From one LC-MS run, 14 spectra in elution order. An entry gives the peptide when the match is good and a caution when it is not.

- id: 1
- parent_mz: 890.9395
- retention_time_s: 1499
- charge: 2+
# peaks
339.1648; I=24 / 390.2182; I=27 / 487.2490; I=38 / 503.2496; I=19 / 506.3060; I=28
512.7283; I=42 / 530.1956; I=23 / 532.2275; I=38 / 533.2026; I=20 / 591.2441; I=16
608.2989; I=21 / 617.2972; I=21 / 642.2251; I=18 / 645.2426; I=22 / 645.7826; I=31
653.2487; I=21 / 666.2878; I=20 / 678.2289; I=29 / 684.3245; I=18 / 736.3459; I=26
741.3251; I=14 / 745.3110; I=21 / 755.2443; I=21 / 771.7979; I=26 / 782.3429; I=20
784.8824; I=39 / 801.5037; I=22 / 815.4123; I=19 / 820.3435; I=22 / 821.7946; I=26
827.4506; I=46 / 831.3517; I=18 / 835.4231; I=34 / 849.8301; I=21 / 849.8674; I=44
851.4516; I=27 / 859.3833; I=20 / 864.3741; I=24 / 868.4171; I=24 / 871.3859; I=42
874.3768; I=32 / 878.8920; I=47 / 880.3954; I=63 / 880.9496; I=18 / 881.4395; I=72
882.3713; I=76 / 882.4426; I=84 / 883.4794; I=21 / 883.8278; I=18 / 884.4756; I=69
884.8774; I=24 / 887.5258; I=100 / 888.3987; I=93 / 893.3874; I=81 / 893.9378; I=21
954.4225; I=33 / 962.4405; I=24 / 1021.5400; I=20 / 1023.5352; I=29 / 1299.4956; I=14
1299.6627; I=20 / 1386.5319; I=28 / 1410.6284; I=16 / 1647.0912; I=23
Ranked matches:
1. (+42.01)-SATQTQTHGPHSLAFR, fairly high
Peaks accounted for: y4 (506.3060); y7 (827.4506); y8 (884.4756); y9 (1021.5400); b9 (954.4225); b8-NH3 (880.3954); prec-NH3^2+ (882.4426)

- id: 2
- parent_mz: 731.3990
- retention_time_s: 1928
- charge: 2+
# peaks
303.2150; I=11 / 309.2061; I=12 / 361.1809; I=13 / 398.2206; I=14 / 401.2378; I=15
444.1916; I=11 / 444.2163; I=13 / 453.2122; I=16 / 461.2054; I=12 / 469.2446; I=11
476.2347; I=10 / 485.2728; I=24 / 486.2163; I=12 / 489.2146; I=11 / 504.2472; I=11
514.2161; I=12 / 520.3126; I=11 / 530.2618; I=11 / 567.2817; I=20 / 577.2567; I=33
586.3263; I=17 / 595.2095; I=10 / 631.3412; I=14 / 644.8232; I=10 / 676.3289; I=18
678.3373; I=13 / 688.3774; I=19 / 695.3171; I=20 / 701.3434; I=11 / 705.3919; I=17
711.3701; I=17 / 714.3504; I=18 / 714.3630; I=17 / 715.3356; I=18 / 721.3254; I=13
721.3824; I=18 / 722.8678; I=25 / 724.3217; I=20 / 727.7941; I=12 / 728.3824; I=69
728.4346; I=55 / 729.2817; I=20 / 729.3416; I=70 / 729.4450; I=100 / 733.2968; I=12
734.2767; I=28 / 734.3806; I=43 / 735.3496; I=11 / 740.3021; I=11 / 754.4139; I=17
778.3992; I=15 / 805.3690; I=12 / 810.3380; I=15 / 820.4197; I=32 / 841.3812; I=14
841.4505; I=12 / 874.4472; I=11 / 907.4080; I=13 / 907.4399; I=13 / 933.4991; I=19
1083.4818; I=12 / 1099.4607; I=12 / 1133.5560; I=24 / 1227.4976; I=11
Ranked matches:
1. LSSLQIDSSIDKR, fairly high
Peaks accounted for: y2 (303.2150); y6 (705.3919); y7 (820.4197); y8 (933.4991); y11^2+ (631.3412); b4 (401.2378)

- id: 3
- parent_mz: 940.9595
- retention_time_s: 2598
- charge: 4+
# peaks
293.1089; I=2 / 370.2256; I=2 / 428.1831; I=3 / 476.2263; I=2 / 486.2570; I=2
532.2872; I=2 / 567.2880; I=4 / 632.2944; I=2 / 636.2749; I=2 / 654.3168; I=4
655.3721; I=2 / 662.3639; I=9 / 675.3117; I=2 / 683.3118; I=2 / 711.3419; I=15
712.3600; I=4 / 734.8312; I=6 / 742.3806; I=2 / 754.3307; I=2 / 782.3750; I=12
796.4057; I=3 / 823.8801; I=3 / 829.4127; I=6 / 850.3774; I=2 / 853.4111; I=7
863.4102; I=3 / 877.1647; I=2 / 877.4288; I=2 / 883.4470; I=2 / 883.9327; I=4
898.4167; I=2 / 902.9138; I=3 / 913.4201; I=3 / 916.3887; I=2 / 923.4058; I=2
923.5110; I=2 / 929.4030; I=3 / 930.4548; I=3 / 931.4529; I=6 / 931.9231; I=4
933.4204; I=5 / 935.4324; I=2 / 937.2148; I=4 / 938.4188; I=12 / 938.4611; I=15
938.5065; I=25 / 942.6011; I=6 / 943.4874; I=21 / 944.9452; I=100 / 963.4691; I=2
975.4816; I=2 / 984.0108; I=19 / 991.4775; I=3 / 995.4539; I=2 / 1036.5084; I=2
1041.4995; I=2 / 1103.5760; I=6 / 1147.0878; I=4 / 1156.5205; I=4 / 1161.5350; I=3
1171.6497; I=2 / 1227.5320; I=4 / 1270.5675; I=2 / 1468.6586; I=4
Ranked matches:
1. SKDNLYEQKPEEPVPVIPAASPTNDTSAAGSSFASR, fairly high
Peaks accounted for: y5 (567.2880); y6 (654.3168); y7 (711.3419); y8 (782.3750); y9 (853.4111); y11 (1041.4995); y12 (1156.5205); y13 (1270.5675); y15 (1468.6586); y15^2+ (734.8312); b7 (850.3774); b14^2+ (829.4127); b17^2+ (984.0108); b19^3+ (712.3600); b20^2+ (1103.5760); b21^2+ (1147.0878); b30^3+ (1036.5084); y10-NH3 (923.4058); b4-NH3 (428.1831); b17-NH3^2+ (975.4816)

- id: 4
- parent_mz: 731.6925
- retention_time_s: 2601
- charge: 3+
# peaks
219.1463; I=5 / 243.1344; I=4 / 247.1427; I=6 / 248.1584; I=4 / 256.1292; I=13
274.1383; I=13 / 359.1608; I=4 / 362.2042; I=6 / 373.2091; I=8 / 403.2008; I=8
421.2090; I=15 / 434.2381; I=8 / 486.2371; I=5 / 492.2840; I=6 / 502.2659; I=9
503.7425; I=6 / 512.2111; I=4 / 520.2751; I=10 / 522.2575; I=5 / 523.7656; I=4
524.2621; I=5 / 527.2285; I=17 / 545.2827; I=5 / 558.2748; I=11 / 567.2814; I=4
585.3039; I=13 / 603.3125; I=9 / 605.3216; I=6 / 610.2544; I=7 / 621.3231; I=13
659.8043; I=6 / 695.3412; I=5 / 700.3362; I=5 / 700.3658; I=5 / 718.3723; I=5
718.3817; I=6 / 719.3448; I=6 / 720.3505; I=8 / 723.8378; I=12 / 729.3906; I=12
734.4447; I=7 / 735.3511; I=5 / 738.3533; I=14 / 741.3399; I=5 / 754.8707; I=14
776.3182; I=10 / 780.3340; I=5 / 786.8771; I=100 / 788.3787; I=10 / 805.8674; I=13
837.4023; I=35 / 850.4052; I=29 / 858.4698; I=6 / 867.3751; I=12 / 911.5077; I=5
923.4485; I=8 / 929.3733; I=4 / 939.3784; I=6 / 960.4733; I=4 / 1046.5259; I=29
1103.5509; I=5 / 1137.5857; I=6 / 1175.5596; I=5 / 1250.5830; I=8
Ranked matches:
1. SSVFVTPPQGM(+15.99)PVSQSWSQK, fairly high
Peaks accounted for: y3 (362.2042); y7 (850.4052); y9 (1046.5259); y9^2+ (523.7656); y11 (1250.5830); y13^2+ (738.3533); y14^2+ (786.8771); y15^2+ (837.4023); y17^2+ (960.4733); b3 (274.1383); b4 (421.2090); b5 (520.2751); b6 (621.3231); b7 (718.3817); y10-H2O (1175.5596); b3-H2O (256.1292); b4-H2O (403.2008); b5-H2O (502.2659); b6-H2O (603.3125); b7-H2O (700.3658); a5 (492.2840); int(VF) (247.1427); int(PPQGM(+15.99)) (527.2285); y9^2+ 13C (524.2621)

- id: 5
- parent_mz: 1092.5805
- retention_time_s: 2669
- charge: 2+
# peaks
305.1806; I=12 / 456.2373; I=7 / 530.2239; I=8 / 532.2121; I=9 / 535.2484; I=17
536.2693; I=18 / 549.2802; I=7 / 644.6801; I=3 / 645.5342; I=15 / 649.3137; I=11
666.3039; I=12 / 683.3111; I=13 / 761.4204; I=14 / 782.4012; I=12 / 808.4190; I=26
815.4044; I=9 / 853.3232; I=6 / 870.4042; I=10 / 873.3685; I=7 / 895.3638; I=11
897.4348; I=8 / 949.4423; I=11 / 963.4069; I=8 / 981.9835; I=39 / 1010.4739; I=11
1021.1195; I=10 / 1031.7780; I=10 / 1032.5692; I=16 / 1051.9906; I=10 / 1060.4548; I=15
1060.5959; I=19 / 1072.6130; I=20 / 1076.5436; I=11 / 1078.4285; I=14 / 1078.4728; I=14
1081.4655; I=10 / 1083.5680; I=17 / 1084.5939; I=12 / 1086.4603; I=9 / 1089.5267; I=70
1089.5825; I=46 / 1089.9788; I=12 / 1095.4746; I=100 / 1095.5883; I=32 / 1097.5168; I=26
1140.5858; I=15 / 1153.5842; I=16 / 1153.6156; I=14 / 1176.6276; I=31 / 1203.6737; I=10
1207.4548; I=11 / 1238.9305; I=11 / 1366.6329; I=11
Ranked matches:
1. LKDIYQATVGISSPGFTTSAK, fairly high
Peaks accounted for: y3 (305.1806); y8 (808.4190); b6 (761.4204); b9 (1032.5692); b10 (1089.5825); prec-H2O^2+ (1083.5680)

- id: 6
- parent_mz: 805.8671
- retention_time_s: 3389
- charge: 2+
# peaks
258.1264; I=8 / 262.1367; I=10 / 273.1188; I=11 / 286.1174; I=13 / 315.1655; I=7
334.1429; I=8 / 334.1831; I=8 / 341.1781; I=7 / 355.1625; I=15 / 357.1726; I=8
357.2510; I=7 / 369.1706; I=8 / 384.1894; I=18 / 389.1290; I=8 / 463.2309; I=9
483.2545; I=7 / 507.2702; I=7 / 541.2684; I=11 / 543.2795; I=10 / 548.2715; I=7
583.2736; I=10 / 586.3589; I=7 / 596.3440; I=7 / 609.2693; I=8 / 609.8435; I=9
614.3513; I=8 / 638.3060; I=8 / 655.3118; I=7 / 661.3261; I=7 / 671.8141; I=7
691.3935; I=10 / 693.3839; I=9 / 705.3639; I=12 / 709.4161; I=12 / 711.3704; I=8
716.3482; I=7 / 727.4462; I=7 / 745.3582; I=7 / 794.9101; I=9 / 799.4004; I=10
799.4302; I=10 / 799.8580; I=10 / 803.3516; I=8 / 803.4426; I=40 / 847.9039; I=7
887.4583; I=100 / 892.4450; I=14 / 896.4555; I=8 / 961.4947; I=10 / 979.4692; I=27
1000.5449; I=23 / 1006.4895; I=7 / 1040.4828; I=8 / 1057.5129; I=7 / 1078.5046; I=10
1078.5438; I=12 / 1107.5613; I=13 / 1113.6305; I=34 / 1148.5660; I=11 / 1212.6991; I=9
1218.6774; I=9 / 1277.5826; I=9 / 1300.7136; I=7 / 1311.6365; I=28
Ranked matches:
1. ELPEQIDTSTYMPS, low
Peaks accounted for: y3 (334.1429); b11 (1277.5826)

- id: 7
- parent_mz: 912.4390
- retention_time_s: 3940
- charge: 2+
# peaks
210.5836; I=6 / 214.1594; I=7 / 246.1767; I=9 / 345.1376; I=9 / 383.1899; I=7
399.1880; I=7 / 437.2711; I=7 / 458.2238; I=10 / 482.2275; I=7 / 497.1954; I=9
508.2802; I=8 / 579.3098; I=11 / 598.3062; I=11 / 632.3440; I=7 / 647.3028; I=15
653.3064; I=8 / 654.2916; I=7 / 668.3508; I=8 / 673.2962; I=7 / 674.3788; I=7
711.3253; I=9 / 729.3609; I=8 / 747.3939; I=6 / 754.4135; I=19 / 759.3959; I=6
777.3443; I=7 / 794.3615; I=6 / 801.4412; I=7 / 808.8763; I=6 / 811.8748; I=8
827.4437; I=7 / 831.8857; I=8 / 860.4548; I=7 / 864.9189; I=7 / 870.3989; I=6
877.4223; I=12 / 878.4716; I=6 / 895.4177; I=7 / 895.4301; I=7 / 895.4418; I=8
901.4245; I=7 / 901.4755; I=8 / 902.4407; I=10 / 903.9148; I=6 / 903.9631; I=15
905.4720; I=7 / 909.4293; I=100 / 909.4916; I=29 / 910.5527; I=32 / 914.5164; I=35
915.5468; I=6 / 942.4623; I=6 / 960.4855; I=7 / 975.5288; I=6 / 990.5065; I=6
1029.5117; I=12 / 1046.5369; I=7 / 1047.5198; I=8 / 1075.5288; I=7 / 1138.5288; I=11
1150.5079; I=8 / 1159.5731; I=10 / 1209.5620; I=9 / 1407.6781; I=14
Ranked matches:
1. ESTVTFEEFPYFLSK, fairly high
Peaks accounted for: y6 (754.4135); y7 (901.4755); y9 (1159.5731); y11 (1407.6781); b7 (794.3615); b4-H2O (399.1880); b6-H2O (647.3028); prec-NH3^2+ (903.9148)

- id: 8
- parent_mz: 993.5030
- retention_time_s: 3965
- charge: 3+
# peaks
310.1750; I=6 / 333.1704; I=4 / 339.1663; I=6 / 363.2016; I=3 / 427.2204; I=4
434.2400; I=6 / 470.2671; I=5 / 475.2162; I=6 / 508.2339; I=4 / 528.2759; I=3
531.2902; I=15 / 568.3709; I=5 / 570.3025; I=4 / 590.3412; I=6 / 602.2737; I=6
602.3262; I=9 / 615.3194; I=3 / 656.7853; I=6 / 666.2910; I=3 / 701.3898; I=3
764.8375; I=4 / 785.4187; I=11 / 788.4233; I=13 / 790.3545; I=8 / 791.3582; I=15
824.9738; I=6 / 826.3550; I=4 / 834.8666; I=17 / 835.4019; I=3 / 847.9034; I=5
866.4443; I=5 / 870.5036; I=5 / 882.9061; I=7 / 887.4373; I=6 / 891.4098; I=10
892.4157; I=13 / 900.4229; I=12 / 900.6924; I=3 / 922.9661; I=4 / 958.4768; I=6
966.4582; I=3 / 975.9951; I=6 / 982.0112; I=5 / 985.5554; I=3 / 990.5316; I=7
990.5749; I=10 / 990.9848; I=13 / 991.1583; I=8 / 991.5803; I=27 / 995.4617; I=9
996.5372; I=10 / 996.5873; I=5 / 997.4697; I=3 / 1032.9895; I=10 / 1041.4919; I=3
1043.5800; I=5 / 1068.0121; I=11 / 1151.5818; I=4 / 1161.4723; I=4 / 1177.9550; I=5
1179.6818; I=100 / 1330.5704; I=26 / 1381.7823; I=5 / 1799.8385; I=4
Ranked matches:
1. AVYHMPTTENDAPTASIPLALQSLFYK, low
Peaks accounted for: y2 (310.1750); y6 (785.4187); y10 (1179.6818); y10^2+ (590.3412); y15^2+ (824.9738); b5 (602.2737); b12 (1330.5704); b14^2+ (764.8375); b17 (1799.8385); b17^2+ (900.4229); b12-H2O^2+ (656.7853); b15-H2O^2+ (791.3582); b16-H2O^2+ (834.8666); b17-H2O^2+ (891.4098)

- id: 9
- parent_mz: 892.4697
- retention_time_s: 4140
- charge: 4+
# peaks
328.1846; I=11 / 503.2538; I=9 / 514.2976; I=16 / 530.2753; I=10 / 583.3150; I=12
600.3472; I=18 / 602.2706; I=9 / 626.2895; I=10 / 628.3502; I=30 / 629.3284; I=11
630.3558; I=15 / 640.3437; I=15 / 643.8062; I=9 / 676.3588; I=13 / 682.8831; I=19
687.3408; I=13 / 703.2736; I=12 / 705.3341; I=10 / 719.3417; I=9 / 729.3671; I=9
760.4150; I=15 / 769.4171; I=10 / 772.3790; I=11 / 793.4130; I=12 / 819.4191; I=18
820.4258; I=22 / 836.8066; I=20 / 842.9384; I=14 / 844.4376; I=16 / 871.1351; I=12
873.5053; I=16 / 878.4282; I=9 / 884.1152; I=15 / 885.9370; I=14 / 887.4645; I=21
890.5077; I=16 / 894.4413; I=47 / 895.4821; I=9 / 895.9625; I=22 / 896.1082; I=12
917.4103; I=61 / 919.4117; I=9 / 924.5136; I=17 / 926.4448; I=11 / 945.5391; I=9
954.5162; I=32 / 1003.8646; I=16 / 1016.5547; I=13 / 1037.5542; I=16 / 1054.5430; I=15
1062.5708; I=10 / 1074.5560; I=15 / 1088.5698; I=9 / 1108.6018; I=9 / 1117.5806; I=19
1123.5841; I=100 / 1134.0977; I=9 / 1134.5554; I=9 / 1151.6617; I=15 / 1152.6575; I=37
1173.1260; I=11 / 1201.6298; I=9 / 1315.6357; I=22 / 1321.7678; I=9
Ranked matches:
1. VVEETFPHLLNIFNNLVHVENPSLEVADHIK, fairly high
Peaks accounted for: y5 (583.3150); y8 (924.5136); y10 (1108.6018); y12^2+ (676.3588); y21^2+ (1201.6298); y26^3+ (1003.8646); y27^3+ (1037.5542); y29^3+ (1123.5841); y29^4+ (842.9384); b3 (328.1846); b6 (705.3341); b11^2+ (640.3437); b20^2+ (1173.1260); b21^3+ (820.4258); y7-H2O (793.4130); b6-H2O (687.3408)

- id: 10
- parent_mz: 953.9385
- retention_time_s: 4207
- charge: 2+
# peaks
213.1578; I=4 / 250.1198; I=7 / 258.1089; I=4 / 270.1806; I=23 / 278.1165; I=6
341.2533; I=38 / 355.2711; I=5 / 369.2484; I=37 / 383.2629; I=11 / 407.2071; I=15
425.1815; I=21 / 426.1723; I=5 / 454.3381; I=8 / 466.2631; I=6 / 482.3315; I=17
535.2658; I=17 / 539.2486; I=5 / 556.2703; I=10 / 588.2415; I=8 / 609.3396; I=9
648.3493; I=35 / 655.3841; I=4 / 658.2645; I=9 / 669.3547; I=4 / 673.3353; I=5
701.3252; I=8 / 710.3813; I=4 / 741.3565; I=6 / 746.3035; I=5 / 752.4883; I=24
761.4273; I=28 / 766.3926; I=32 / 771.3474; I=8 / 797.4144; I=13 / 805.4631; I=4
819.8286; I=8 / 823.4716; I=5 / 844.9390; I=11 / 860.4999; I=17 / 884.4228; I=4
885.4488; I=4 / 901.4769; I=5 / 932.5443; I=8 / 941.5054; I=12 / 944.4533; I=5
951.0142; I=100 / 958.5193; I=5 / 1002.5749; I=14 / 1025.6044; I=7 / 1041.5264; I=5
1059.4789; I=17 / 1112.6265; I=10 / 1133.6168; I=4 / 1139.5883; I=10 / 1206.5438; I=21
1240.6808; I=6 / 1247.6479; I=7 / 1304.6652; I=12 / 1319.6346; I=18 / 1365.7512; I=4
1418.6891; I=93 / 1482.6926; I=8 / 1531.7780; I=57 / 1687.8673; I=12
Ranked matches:
1. NYFYLFDM(+15.99)PSFFTAK, fairly high
Peaks accounted for: y4 (466.2631); y7 (797.4144); y8 (944.4533); y9 (1059.4789); y10 (1206.5438); y11 (1319.6346); y12 (1482.6926); b2 (278.1165); b3 (425.1815); b4 (588.2415); b5 (701.3252); y12-CH4SO (1418.6891); a2 (250.1198); a5 (673.3353)

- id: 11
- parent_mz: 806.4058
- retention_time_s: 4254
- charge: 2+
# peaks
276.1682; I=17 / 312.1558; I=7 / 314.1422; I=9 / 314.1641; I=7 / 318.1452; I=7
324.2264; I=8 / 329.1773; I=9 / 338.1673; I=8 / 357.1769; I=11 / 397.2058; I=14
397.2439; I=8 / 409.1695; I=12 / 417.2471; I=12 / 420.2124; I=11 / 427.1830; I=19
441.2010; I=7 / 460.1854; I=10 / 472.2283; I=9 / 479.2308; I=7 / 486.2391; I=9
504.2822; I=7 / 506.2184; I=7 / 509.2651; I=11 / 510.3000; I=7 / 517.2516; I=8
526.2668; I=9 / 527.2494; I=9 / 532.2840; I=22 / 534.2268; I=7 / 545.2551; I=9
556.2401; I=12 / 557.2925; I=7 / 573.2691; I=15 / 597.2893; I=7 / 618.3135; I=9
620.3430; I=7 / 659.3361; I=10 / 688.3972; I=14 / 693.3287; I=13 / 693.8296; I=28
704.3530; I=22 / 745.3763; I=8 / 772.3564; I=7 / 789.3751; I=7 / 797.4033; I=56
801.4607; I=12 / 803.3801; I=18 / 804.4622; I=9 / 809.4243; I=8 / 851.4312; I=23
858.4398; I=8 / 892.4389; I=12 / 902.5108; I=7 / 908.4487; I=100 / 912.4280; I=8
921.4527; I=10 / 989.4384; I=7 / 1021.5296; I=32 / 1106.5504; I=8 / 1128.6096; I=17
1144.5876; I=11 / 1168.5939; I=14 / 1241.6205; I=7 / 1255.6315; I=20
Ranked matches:
1. QDISFLGFVVDDTR, high
Peaks accounted for: y2 (276.1682); y4 (506.2184); y7 (851.4312); y9 (1021.5296); y10 (1168.5939); y11 (1255.6315); b3 (357.1769); b6 (704.3530); b8 (908.4487); b4-NH3 (427.1830); b5-H2O (573.2691); a3 (329.1773); prec-H2O^2+ (797.4033); int(LGFV) (417.2471)

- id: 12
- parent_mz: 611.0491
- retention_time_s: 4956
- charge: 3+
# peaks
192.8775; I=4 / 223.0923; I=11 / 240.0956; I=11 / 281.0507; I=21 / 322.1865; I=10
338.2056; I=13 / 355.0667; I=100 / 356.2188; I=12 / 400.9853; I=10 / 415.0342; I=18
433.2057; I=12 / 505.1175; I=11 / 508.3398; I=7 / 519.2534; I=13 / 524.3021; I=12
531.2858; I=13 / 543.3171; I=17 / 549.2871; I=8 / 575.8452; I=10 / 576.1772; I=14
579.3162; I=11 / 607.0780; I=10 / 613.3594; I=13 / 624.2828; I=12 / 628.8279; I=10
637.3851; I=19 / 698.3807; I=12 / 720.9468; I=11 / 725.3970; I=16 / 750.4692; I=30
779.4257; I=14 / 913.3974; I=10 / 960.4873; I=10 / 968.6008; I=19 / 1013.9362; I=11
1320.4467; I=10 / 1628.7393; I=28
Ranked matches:
1. LIPALIELLLQAPAVEK, low
Peaks accounted for: y5 (543.3171); b5 (508.3398); b7 (750.4692); y7-NH3 (725.3970)

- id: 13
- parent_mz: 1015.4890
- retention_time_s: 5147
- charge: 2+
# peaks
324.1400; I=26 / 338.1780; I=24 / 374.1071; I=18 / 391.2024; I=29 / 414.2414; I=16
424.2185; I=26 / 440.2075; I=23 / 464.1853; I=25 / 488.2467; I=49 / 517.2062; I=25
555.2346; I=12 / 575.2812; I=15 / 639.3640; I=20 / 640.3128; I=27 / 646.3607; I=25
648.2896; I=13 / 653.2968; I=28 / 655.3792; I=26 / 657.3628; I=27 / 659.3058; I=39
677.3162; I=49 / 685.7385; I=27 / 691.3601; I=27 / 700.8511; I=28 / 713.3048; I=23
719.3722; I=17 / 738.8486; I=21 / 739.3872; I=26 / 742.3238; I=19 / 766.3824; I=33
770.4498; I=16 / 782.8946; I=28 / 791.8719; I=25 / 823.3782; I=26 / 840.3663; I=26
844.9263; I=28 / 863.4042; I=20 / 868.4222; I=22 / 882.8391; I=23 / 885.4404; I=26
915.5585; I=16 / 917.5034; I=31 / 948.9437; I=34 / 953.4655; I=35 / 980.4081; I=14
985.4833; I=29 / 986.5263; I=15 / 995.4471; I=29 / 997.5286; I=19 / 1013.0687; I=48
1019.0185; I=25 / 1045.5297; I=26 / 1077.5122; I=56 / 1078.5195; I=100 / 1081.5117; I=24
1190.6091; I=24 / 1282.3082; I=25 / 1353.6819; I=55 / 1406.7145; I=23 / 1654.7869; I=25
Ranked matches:
1. DFIDSVYLPFDIVEDSR, fairly high
Peaks accounted for: y9 (1077.5122); y10 (1190.6091); y11 (1353.6819); y14 (1654.7869); b6 (677.3162); b7 (840.3663); b8 (953.4655); b6-H2O (659.3058)

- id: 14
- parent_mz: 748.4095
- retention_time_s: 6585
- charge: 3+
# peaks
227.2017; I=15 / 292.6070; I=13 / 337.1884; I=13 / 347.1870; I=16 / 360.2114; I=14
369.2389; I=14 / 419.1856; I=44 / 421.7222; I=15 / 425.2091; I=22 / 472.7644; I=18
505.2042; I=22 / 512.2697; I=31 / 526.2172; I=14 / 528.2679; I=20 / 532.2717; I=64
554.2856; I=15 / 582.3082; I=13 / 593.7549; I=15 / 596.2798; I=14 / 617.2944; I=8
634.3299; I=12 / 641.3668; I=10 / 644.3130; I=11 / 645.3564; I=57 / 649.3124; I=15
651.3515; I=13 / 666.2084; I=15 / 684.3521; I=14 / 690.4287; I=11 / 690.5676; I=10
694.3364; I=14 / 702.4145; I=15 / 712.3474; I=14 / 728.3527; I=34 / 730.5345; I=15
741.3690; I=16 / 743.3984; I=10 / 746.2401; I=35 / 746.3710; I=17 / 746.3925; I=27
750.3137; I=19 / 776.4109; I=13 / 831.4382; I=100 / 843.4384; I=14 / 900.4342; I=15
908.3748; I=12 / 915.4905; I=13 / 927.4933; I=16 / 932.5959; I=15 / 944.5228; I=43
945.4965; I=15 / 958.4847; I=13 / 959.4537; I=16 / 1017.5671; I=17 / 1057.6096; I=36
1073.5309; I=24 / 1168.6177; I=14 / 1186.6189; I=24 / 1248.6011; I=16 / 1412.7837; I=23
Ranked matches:
1. EGTLESLITELLLWLLDER, fairly high
Peaks accounted for: y3 (419.1856); y4 (532.2717); y5 (645.3564); y6 (831.4382); y7 (944.5228); y7^2+ (472.7644); y8 (1057.6096); b8 (843.4384); b10 (1073.5309); b11 (1186.6189); b13 (1412.7837); y7-NH3 (927.4933); y10-H2O^2+ (641.3668); b7-H2O (712.3474); b11-H2O (1168.6177)

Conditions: Taxonomy: Arabidopsis thaliana. The study asks how the kinetochore protein KNL2 is degraded in Arabidopsis and tests the role of the APC/C ubiquitin ligase. Tagged KNL2 was affinity-purified from Arabidopsis suspension cells, and the co-purified proteins were identified by gel-based LC-MS/MS to find interaction partners, including ubiquitin-pathway proteins. Sample details: extract: IgG bead affinity purification, in-gel tryptic digest. Cleaved with trypsin. Run on maXis.